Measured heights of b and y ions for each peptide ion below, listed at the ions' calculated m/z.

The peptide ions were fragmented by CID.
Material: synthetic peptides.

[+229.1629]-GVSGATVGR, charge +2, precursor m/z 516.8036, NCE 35
702.398  100 "b6"
858.488  68 "b8"
647.347  65 "y7"
801.467  58 "b7"
601.351  46 "b5"
386.260  38 "b2"
175.119  32 "y1"
287.192  32 "b1"
473.292  29 "b3"
560.315  23 "y6"
746.416  22 "y8"
530.314  17 "b4"
331.209  11 "y3"
432.257  8 "y4"
503.294  8 "y5"
232.140  5 "y2"
324.177  1 "y7^2+"

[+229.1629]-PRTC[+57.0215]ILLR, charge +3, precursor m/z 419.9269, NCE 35
542.331  100 "b7^2+"
485.789  86 "b6^2+"
401.287  71 "y3"
175.119  42 "y1"
514.371  36 "y4"
388.228  22 "y6^2+"
429.247  21 "b5^2+"
483.324  18 "b2"
288.203  15 "y2"
466.279  11 "y7^2+"
372.705  10 "b4^2+"
242.166  8 "b2^2+"
337.705  8 "y5^2+"
327.223  7 "b1"
584.372  5 "b3"
674.402  5 "y5"
970.571  5 "b6"
201.147  4 "y3^2+"
292.690  4 "b3^2+"
857.486  4 "b5"
775.449  3 "y6"

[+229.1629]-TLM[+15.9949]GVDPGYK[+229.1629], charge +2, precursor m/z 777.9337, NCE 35
693.413  100 "y4"
862.454  65 "b6"
747.427  5 "b5"
376.276  3 "y1"
444.302  3 "b2"
808.440  3 "y5"
964.530  3 "y7"
331.218  2 "b1"

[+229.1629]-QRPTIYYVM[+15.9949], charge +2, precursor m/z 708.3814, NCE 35
625.858  100 "b8^2+"
576.324  48 "b7^2+"
1151.641  16 "b7"
988.578  12 "b6"
1250.709  12 "b8"
494.793  8 "b6^2+"
825.514  8 "b5"

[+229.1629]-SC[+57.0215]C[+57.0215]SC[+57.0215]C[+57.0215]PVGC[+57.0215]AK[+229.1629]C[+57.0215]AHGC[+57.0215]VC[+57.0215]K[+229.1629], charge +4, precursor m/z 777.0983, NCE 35
982.988  100 "y13^2+"
933.454  80 "y12^2+"
1031.515  69 "y14^2+"
751.989  56 "b15^3+"
741.356  55 "y15^3+"
852.427  40 "y5"
1044.357  37 "b6"
688.012  29 "y14^3+"
824.928  26 "y10^2+"
536.306  24 "y2"
770.996  22 "b16^3+"
884.326  18 "b5"
904.943  18 "y11^2+"
1058.950  18 "b14^2+"
622.638  17 "y12^3+"
724.296  17 "b4"
795.405  15 "y4"
1023.432  14 "b13^2+"
857.362  13 "b18^3+"
376.276  12 "y1"
1127.480  12 "b15^2+"
637.264  11 "b3"
989.486  10 "y6"
530.765  9 "y7^2+"
794.699  9 "y16^3+"
495.247  8 "y6^2+"
635.375  8 "y3"
789.409  8 "y9^2+"
823.710  8 "y17^3+"
477.233  7 "b2"
603.631  7 "y11^3+"
943.416  7 "b12^2+"
910.706  6 "b19^3+"
1060.523  6 "y7"
1240.478  6 "b8"
877.053  5 "y18^3+"
317.202  4 "b1"
1111.530  4 "y15^2+"
1220.554  4 "y8"
526.609  3 "y9^3+"
930.397  3 "y19^3+"
1395.092  3 "y19^2+"
426.717  2 "y5^2+"
610.780  2 "y8^2+"
1155.990  2 "b16^2+"
1191.545  2 "y16^2+"
1297.500  2 "b9"
318.191  1 "y3^2+"
655.661  1 "y13^3+"
1141.410  1 "b7"
1235.061  1 "y17^2+"

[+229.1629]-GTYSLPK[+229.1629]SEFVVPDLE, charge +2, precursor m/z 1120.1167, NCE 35
884.008  100 "b12^2+"
834.474  56 "b11^2+"
990.048  45 "b14^2+"
784.940  25 "b10^2+"
711.406  11 "b9^2+"
1046.590  11 "b15^2+"
1767.009  11 "b12"
1488.815  7 "y11"
751.419  6 "b5"
1667.941  5 "b11"
473.224  4 "y4"
638.335  4 "b4"
551.303  2 "b3"
1205.729  2 "b7"
1421.804  2 "b9"
1568.872  2 "b10"
572.293  1 "y5"
932.535  1 "b13^2+"
1292.761  1 "b8"

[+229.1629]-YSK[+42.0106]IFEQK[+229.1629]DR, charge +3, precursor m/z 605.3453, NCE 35
820.458  100 "b9^2+"
763.455  15 "b4"
388.235  10 "y4^2+"
650.371  9 "b3"
584.316  7 "b7^2+"
711.401  6 "y9^2+"
520.287  5 "b6^2+"
762.945  5 "b8^2+"
1039.566  5 "b6"
175.119  4 "y1"
393.234  3 "b1"
667.885  3 "y8^2+"
910.524  3 "b5"
480.266  2 "b2"
526.290  2 "y6^2+"
775.462  2 "y4"
1051.573  2 "y6"
647.404  1 "y3"
904.505  1 "y5"

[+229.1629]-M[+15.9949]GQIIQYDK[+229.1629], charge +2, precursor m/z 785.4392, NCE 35
376.276  100 "y1"
1194.603  80 "b8"
1193.673  31 "y8"
675.370  23 "b4"
895.509  20 "y5"
654.366  17 "y3"
377.206  13 "b1"
916.512  13 "b6"
562.286  11 "b3"
1008.593  11 "y6"
491.303  10 "y2"
1079.576  7 "b7"
1136.651  7 "y7"
434.227  4 "b2"
597.340  4 "y8^2+"
448.258  3 "y5^2+"
504.800  1 "y6^2+"
568.829  1 "y7^2+"
788.454  1 "b5"

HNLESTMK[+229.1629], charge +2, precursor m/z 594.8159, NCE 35
937.523  100 "y6"
695.396  82 "y4"
824.439  70 "y5"
252.109  58 "b2"
494.236  55 "b4"
376.276  52 "y1"
507.316  45 "y2"
1051.566  33 "y7"
365.193  30 "b3"
608.364  30 "y3"
813.356  21 "b7"
526.286  15 "y7^2+"
581.268  15 "b5"
348.202  9 "y4^2+"
682.315  9 "b6"
247.622  6 "b4^2+"
407.182  6 "b7^2+"
412.723  6 "y5^2+"
469.265  6 "y6^2+"